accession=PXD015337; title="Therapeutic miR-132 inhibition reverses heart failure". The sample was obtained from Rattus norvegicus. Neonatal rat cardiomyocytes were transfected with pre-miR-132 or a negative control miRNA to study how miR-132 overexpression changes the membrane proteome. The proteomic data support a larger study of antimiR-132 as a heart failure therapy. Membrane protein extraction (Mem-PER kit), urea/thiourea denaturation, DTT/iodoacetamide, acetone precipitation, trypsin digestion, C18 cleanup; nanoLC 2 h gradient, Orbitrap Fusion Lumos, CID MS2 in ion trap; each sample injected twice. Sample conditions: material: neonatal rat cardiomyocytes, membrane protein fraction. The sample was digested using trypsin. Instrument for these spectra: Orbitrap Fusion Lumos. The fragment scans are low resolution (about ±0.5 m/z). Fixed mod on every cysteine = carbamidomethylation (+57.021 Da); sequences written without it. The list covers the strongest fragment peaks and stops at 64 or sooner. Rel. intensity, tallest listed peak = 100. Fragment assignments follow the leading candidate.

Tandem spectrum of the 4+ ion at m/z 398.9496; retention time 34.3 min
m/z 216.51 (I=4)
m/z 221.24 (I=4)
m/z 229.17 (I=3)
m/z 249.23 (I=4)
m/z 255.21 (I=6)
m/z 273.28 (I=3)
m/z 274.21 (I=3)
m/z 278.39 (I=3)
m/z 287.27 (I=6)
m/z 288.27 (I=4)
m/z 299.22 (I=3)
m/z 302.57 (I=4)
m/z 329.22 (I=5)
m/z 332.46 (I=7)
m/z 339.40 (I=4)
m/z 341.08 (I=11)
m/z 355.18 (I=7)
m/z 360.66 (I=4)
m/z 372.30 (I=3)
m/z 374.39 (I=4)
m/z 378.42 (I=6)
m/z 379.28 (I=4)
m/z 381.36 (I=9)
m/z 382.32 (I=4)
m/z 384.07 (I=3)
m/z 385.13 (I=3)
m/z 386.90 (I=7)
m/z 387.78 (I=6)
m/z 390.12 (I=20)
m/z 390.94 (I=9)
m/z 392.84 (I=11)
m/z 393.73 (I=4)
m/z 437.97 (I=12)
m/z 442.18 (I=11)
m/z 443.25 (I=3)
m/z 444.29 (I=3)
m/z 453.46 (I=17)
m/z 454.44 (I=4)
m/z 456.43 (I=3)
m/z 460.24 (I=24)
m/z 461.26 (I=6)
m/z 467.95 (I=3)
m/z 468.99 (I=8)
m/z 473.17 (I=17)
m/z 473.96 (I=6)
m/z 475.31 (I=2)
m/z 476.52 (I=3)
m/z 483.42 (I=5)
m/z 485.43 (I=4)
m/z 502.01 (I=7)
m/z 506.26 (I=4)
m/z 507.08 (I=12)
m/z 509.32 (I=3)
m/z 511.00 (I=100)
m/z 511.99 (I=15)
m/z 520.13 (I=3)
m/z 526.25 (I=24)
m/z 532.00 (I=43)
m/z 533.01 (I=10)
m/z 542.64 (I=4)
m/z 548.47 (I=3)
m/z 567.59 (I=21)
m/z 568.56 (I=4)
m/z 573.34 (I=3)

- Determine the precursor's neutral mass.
  With 1.00728 as the proton mass, (m/z − 1.00728) × 4 = 1591.769 Da.

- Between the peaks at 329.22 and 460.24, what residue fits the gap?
  The peaks are 131.02 apart, matching methionine (M) with residue mass 131.04.

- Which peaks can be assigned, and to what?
  453.46 is y7++; 511.00 is y8++; 341.08 is y8+++; 567.59 is y9++; 329.22 is b3; 460.24 is b4; 442.18 is b4-H2O; 461.26 is b4 13C

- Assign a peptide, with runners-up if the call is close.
  QAEMLDDLMDKRK - strong, 95%

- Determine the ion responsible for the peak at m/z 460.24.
  m/z 460.24 is identified as b4, representing the first 4 residues (QAEM), charge 1+.

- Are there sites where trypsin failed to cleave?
  2, on the C-terminal side of K11 and R12.

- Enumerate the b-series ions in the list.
  b3 and b4.

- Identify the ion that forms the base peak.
  That's y8++ at m/z 511.00, in other words the last 8 residues (DDLMDKRK), charge 2+.